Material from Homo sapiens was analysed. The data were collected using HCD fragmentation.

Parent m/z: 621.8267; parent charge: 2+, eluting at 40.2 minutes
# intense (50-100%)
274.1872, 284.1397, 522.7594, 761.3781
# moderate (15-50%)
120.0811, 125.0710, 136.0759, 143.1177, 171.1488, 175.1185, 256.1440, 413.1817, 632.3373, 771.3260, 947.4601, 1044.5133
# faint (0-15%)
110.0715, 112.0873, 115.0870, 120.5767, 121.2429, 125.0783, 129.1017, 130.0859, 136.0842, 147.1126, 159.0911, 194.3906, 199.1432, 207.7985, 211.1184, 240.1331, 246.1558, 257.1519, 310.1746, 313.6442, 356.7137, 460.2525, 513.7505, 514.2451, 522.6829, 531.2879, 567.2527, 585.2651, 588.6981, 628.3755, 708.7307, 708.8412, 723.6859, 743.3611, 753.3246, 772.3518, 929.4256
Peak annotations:
112.0873: R-NH3 immonium
159.0911: W immonium
171.1488: a2
175.1185: y1
199.1432: b2
256.1440: int(PW-CO)
274.1872: y2
284.1397: int(PW)
413.1817: int(PWE)
460.2525: y4
513.7505: y9-H2O 2+
514.2451: y9-NH3 2+
522.7594: y9 2+
531.2879: y5
585.2651: int(PWETA)
632.3373: y6
743.3611: y7-H2O
761.3781: y7
947.4601: y8
1044.5133: y9
Match: VVPWETAADVR (confidence 0.99)
Mods: none; Elemental formula: C56H87N15O17; Monoisotopic mass: 1241.6404 Da; Matched intensity: 79%; Bond coverage: 8 of 10; Species: Homo sapiens; Measured neutral mass: 1241.639 Da; Order taken from the database: A8-D9